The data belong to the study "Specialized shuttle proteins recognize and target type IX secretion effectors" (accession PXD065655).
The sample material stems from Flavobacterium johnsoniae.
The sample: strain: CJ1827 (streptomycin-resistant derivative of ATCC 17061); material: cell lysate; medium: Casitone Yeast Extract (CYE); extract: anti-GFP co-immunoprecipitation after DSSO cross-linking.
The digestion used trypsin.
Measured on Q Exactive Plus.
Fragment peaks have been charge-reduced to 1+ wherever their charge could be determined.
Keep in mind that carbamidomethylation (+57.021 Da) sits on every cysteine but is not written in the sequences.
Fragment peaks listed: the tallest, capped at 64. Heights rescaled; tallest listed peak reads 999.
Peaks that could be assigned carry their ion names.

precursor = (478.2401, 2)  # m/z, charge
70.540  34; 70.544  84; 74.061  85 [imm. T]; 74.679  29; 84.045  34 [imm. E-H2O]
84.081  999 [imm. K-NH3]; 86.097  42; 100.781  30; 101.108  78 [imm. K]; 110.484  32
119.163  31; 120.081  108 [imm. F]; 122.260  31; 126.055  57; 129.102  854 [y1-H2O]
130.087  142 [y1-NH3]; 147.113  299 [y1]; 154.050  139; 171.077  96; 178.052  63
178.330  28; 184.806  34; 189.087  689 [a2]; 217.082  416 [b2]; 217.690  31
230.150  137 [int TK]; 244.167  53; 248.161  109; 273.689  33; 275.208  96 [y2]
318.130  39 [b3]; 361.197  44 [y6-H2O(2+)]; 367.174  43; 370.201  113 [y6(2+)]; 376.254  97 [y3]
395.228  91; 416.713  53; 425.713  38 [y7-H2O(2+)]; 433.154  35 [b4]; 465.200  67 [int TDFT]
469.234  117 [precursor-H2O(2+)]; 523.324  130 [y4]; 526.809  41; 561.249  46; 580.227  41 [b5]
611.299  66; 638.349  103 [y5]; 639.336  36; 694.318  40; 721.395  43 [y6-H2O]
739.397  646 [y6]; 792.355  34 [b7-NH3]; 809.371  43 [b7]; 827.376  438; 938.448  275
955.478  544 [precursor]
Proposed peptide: SETDFTKK (prob. 99%)
Formula: C41H66N10O16
Theoretical neutral mass: 954.4658 Da
Matched intensity: 74%
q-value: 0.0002